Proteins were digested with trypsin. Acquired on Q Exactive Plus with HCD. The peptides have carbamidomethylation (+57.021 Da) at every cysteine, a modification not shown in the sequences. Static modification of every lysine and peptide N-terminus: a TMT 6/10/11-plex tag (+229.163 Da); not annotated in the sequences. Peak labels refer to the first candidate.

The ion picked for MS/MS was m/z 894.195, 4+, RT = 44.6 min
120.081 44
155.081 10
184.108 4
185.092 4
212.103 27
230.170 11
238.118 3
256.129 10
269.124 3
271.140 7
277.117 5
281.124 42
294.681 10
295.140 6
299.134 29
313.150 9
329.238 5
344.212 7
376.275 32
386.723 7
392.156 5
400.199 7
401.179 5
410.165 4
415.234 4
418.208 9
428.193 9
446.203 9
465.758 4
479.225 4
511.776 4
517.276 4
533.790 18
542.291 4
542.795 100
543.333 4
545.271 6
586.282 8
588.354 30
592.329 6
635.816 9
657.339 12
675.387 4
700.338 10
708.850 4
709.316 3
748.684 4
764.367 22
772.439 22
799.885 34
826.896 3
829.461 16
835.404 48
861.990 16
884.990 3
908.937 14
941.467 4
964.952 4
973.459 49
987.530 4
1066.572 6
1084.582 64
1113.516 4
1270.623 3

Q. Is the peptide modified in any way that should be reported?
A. No, none to report.

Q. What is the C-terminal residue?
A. Lysine, written K.

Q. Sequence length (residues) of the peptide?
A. 29 amino acid residues.

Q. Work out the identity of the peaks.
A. 376.275 -> y1 +K | 588.354 -> y3 +PD | 294.681 -> y3++ | 675.387 -> y4 +S | 772.439 -> y5 +P | 386.723 -> y5++ | 829.461 -> y6 +G | 415.234 -> y6++ | 465.758 -> y7++ +T | 987.530 -> y8 +G | 1084.582 -> y9 +P | 542.795 -> y9++ | 592.329 -> y10++ +V | 344.212 -> b1 +N | 657.339 -> b4 +PTD | 941.467 -> b6 +FH | 586.282 -> b8++ +TE | 1270.623 -> b9 +V | 635.816 -> b9++ | 700.338 -> b10++ +E | 764.367 -> b11++ +Q | 799.885 -> b12++ +A | 835.404 -> b13++ +A | 908.937 -> b14++ +F | 973.459 -> b15++ +E | 1066.572 -> y9-H2O | 533.790 -> y9-H2O++ | 826.896 -> b13-NH3++ | 964.952 -> b15-NH3++ | 1113.516 -> b18-H2O++ | 155.081 -> internal-PG | 184.108 -> internal-PN-CO | 185.092 -> internal-PS | 212.103 -> internal-PN | 238.118 -> internal-PGT-H2O | 256.129 -> internal-PGT | 271.140 -> internal-QAA | 277.117 -> internal-FE | 281.124 -> internal-PNS-H2O | 299.134 -> internal-PNS | 313.150 -> internal-PGTG | 418.208 -> internal-QAAF | 446.203 -> internal-PNSF | 545.271 -> internal-PNSFV | 120.081 -> Imm-F | 230.170 -> tag ion

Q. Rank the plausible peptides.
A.
- NPTDFHTEVEQAAFEPNSFVPGTGPSPDK (0.99)

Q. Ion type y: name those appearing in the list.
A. y1, y3, y4, y5, y6, y7, y8, y9 and y10.

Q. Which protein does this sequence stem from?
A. Catalase (E8L03_01040, A0ABX6NAH3), residues 301 to 329 (not unique: other genes encoding it, 1).

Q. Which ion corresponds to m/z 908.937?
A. For m/z 908.937, the assignment is b14++: the first 14 residues (NPTDFHTEVEQAAF), charge 2+.

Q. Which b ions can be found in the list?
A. b1, b4, b6, b8, b9, b10, b11, b12, b13, b14 and b15.